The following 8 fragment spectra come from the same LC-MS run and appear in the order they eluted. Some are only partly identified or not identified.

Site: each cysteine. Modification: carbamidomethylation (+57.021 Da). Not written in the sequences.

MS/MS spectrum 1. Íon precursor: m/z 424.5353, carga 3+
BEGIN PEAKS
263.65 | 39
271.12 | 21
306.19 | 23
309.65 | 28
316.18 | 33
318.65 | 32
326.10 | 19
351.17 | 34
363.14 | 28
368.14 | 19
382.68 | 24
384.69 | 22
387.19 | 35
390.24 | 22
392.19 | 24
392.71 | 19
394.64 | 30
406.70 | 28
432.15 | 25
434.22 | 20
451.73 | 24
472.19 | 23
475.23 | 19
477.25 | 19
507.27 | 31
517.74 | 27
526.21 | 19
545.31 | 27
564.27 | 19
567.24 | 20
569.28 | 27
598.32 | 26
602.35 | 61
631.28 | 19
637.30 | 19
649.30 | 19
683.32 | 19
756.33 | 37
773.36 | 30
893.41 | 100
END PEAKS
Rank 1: HTM[Oxidation]LHEQMTK
ID confidence: 0.85
PTMs: oxidation on M3
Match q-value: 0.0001
Precursor neutral mass: 1270.584 Da
Residues whose order the peaks leave open: H1-L4, E6-Q7, M8-K10
Annotated peaks:
BEGIN PEAKS
263.65 | 39 ?
271.12 | 21 ?
306.19 | 23 ?
309.65 | 28 b5-H2O^2+
316.18 | 33 ?
318.65 | 32 b5^2+
326.10 | 19 ?
351.17 | 34 ?
363.14 | 28 ?
368.14 | 19 b3-H2O
382.68 | 24 ?
384.69 | 22 ?
387.19 | 35 y6^2+
390.24 | 22 ?
392.19 | 24 ?
392.71 | 19 ?
394.64 | 30 ?
406.70 | 28 ?
432.15 | 25 ?
434.22 | 20 ?
451.73 | 24 ?
472.19 | 23 ?
475.23 | 19 ?
477.25 | 19 ?
507.27 | 31 ?
517.74 | 27 ?
526.21 | 19 int. HEQM
545.31 | 27 ?
564.27 | 19 ?
567.24 | 20 ?
569.28 | 27 ?
598.32 | 26 ?
602.35 | 61 ?
631.28 | 19 ?
637.30 | 19 ?
649.30 | 19 ?
683.32 | 19 ?
756.33 | 37 y6-NH3
773.36 | 30 y6
893.41 | 100 b7
END PEAKS

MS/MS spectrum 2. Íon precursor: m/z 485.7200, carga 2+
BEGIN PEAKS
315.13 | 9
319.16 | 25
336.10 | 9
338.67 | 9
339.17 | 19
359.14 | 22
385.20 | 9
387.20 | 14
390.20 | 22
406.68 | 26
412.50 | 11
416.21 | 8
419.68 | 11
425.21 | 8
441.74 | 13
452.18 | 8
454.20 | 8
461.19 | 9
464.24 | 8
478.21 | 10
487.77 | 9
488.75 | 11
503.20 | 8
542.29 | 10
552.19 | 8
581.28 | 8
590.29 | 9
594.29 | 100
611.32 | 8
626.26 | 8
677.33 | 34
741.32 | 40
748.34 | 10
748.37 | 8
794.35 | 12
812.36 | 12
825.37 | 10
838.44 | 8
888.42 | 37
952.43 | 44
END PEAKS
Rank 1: GTAM[Oxidation]GFAGDK
ID confidence: 0.99
PTMs: oxidation on M4
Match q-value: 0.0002
Precursor neutral mass: 969.425 Da
Residues whose order the peaks leave open: G1-T2, G5-F6, G8-K10
Annotated peaks:
BEGIN PEAKS
315.13 | 9 ?
319.16 | 25 y3
336.10 | 9 ?
338.67 | 9 ?
339.17 | 19 ?
359.14 | 22 b4-H2O
385.20 | 9 ?
387.20 | 14 ?
390.20 | 22 y4
406.68 | 26 y8^2+
412.50 | 11 ?
416.21 | 8 ?
419.68 | 11 ?
425.21 | 8 ?
441.74 | 13 ?
452.18 | 8 ?
454.20 | 8 ?
461.19 | 9 ?
464.24 | 8 ?
478.21 | 10 ?
487.77 | 9 ?
488.75 | 11 ?
503.20 | 8 ?
542.29 | 10 ?
552.19 | 8 ?
581.28 | 8 ?
590.29 | 9 ?
594.29 | 100 y6
611.32 | 8 ?
626.26 | 8 ?
677.33 | 34 ?
741.32 | 40 y7
748.34 | 10 ?
748.37 | 8 ?
794.35 | 12 y8-H2O
812.36 | 12 y8
825.37 | 10 ?
838.44 | 8 ?
888.42 | 37 ?
952.43 | 44 ?
END PEAKS

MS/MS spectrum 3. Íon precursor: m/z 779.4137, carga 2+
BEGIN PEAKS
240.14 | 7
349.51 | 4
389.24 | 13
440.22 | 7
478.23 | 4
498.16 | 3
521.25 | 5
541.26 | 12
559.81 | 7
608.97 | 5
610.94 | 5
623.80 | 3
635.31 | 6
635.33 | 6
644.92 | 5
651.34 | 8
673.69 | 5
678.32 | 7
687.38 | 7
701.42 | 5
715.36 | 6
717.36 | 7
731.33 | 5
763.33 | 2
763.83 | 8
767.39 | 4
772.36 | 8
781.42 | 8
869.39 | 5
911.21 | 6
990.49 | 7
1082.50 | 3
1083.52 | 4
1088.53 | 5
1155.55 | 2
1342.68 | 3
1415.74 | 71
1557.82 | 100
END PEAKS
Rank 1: AAPAEKDADTKALEK
ID confidence: 0.90
PTMs: none
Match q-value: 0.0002
Precursor neutral mass: 1556.813 Da
Residues whose order the peaks leave open: A4-E5, D7-D9, T10-A12, L13-K15
Annotated peaks:
BEGIN PEAKS
240.14 | 7 b3
349.51 | 4 ?
389.24 | 13 y3
440.22 | 7 b5
478.23 | 4 ?
498.16 | 3 ?
521.25 | 5 ?
541.26 | 12 b11-NH3^2+
559.81 | 7 y10^2+
608.97 | 5 ?
610.94 | 5 ?
623.80 | 3 ?
635.31 | 6 ?
635.33 | 6 ?
644.92 | 5 ?
651.34 | 8 y12-NH3^2+
673.69 | 5 ?
678.32 | 7 ?
687.38 | 7 ?
701.42 | 5 ?
715.36 | 6 ?
717.36 | 7 ?
731.33 | 5 ?
763.33 | 2 ?
763.83 | 8 ?
767.39 | 4 ?
772.36 | 8 ?
781.42 | 8 ?
869.39 | 5 b9
911.21 | 6 ?
990.49 | 7 y9
1082.50 | 3 ?
1083.52 | 4 ?
1088.53 | 5 ?
1155.55 | 2 ?
1342.68 | 3 ?
1415.74 | 71 y13
1557.82 | 100 parent
END PEAKS

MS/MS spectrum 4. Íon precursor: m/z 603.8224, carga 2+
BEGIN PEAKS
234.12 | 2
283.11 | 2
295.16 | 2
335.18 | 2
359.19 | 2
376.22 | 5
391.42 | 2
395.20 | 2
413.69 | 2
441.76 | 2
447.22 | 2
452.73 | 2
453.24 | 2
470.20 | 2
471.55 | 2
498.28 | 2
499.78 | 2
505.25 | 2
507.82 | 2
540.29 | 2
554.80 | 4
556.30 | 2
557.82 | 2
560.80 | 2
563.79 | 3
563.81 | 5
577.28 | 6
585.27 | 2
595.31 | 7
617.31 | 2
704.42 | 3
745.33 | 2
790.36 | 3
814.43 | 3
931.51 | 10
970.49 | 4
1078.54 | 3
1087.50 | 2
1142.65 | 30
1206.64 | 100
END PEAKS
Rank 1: KM[Oxidation]VEVEVTGAK
ID confidence: 0.90
PTMs: oxidation on M2
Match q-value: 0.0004
Precursor neutral mass: 1205.630 Da
Residues whose order the peaks leave open: V3-V7, T8-K11
Annotated peaks:
BEGIN PEAKS
234.12 | 2 ?
283.11 | 2 ?
295.16 | 2 ?
335.18 | 2 ?
359.19 | 2 y4-NH3
376.22 | 5 y4
391.42 | 2 ?
395.20 | 2 ?
413.69 | 2 ?
441.76 | 2 ?
447.22 | 2 ?
452.73 | 2 ?
453.24 | 2 ?
470.20 | 2 ?
471.55 | 2 ?
498.28 | 2 ?
499.78 | 2 ?
505.25 | 2 ?
507.82 | 2 ?
540.29 | 2 ?
554.80 | 4 ?
556.30 | 2 ?
557.82 | 2 ?
560.80 | 2 ?
563.79 | 3 ?
563.81 | 5 ?
577.28 | 6 ?
585.27 | 2 ?
595.31 | 7 parent-NH3^2+
617.31 | 2 ?
704.42 | 3 ?
745.33 | 2 ?
790.36 | 3 ?
814.43 | 3 y8-H2O
931.51 | 10 y9
970.49 | 4 ?
1078.54 | 3 y10
1087.50 | 2 ?
1142.65 | 30 ?
1206.64 | 100 parent
END PEAKS

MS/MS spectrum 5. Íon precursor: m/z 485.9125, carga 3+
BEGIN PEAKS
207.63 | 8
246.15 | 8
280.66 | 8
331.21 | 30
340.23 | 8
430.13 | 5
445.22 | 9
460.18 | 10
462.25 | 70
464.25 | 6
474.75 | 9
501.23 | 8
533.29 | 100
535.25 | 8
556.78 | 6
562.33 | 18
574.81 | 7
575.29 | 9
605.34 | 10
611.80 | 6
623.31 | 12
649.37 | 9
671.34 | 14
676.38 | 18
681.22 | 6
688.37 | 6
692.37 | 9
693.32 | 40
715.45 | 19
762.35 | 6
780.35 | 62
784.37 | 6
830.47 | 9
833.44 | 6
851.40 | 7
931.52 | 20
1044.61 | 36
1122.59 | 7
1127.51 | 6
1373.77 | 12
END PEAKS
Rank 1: GGPPKPAASCAMGVR
ID confidence: 0.99
PTMs: only the fixed ones
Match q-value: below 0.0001
Precursor neutral mass: 1454.716 Da
Residues whose order the peaks leave open: P3-A7, G13-R15
Annotated peaks:
BEGIN PEAKS
207.63 | 8 ?
246.15 | 8 ?
280.66 | 8 ?
331.21 | 30 y3
340.23 | 8 ?
430.13 | 5 ?
445.22 | 9 y4-NH3
460.18 | 10 ?
462.25 | 70 y4
464.25 | 6 ?
474.75 | 9 ?
501.23 | 8 y10-H2O^2+
533.29 | 100 y5
535.25 | 8 ?
556.78 | 6 ?
562.33 | 18 int. PPKPAA
574.81 | 7 ?
575.29 | 9 ?
605.34 | 10 b7
611.80 | 6 ?
623.31 | 12 ?
649.37 | 9 ?
671.34 | 14 y13^2+
676.38 | 18 b8
681.22 | 6 ?
688.37 | 6 ?
692.37 | 9 ?
693.32 | 40 y6
715.45 | 19 ?
762.35 | 6 y7-H2O
780.35 | 62 y7
784.37 | 6 ?
830.47 | 9 ?
833.44 | 6 ?
851.40 | 7 y8
931.52 | 20 ?
1044.61 | 36 ?
1122.59 | 7 ?
1127.51 | 6 ?
1373.77 | 12 ?
END PEAKS

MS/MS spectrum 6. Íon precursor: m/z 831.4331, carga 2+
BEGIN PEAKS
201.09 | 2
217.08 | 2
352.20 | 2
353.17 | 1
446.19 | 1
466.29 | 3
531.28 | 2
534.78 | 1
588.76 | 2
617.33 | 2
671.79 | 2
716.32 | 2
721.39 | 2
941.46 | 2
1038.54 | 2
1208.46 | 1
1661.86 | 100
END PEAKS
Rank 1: SASEALRPEPGTPPPR
ID confidence: 0.60
Precursor neutral mass: 1660.852 Da
Annotated peaks:
BEGIN PEAKS
201.09 | 2 ?
217.08 | 2 ?
352.20 | 2 y3-NH3
353.17 | 1 ?
446.19 | 1 b5
466.29 | 3 ?
531.28 | 2 ?
534.78 | 1 ?
588.76 | 2 ?
617.33 | 2 ?
671.79 | 2 ?
716.32 | 2 ?
721.39 | 2 y7
941.46 | 2 b9
1038.54 | 2 b10
1208.46 | 1 ?
1661.86 | 100 parent
END PEAKS

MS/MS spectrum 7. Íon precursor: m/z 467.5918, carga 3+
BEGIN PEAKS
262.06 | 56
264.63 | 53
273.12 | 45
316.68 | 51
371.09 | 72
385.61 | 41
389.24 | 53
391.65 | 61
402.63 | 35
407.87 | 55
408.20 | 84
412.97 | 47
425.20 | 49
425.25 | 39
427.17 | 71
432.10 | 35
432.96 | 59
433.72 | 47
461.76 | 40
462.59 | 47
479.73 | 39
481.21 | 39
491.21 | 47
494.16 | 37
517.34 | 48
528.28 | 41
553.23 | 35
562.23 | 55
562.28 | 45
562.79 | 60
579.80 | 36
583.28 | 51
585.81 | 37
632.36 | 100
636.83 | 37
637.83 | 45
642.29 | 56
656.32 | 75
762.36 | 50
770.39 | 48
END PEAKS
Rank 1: KNHFELDKEIK
ID confidence: 0.98
PTMs: none
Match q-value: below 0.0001
Precursor neutral mass: 1399.754 Da
Residues whose order the peaks leave open: H3-E5, E9-K11
Annotated peaks:
BEGIN PEAKS
262.06 | 56 ?
264.63 | 53 ?
273.12 | 45 ?
316.68 | 51 y5^2+
371.09 | 72 ?
385.61 | 41 ?
389.24 | 53 y3
391.65 | 61 ?
402.63 | 35 ?
407.87 | 55 ?
408.20 | 84 ?
412.97 | 47 ?
425.20 | 49 ?
425.25 | 39 ?
427.17 | 71 ?
432.10 | 35 ?
432.96 | 59 ?
433.72 | 47 ?
461.76 | 40 ?
462.59 | 47 ?
479.73 | 39 ?
481.21 | 39 ?
491.21 | 47 ?
494.16 | 37 ?
517.34 | 48 y4
528.28 | 41 ?
553.23 | 35 ?
562.23 | 55 ?
562.28 | 45 b9-H2O^2+
562.79 | 60 b9-H2O^2+ 13C
579.80 | 36 y9^2+
583.28 | 51 ?
585.81 | 37 ?
632.36 | 100 y5
636.83 | 37 y10^2+
637.83 | 45 ?
642.29 | 56 ?
656.32 | 75 b5
762.36 | 50 ?
770.39 | 48 ?
END PEAKS

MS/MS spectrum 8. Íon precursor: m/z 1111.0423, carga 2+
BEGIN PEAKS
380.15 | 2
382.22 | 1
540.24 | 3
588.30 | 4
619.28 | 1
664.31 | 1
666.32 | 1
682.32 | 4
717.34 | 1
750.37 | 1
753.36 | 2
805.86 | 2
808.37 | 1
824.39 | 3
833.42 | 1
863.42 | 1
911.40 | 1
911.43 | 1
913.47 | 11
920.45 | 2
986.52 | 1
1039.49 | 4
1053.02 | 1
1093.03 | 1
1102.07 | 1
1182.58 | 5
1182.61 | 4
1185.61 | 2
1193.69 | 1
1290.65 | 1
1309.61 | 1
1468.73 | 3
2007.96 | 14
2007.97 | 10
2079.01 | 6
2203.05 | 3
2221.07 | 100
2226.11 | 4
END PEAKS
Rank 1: AAAPADGQAASQPATPVEPSAGEK
ID confidence: 0.90
PTMs: none
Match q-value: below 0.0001
Precursor neutral mass: 2220.070 Da
Residues whose order the peaks leave open: P4-A5, D6-Q8, P13-T15, P16-V17, P19-K24
Annotated peaks:
BEGIN PEAKS
380.15 | 2 ?
382.22 | 1 b5
540.24 | 3 int. PADGQA
588.30 | 4 y6
619.28 | 1 ?
664.31 | 1 b8-H2O
666.32 | 1 ?
682.32 | 4 b8
717.34 | 1 y7
750.37 | 1 ?
753.36 | 2 b9
805.86 | 2 ?
808.37 | 1 ?
824.39 | 3 b10
833.42 | 1 ?
863.42 | 1 ?
911.40 | 1 ?
911.43 | 1 b11
913.47 | 11 y9
920.45 | 2 y19^2+
986.52 | 1 ?
1039.49 | 4 b12
1053.02 | 1 ?
1093.03 | 1 ?
1102.07 | 1 ?
1182.58 | 5 ?
1182.61 | 4 y12
1185.61 | 2 ?
1193.69 | 1 ?
1290.65 | 1 ?
1309.61 | 1 ?
1468.73 | 3 y15
2007.96 | 14 y21
2007.97 | 10 ?
2079.01 | 6 y22
2203.05 | 3 ?
2221.07 | 100 parent
2226.11 | 4 ?
END PEAKS

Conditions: Sample source (organism): Brucella abortus. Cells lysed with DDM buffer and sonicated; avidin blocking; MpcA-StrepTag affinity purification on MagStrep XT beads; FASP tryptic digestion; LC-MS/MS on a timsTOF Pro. The digesting enzyme was trypsin. Spectra were acquired on timsTOF Pro.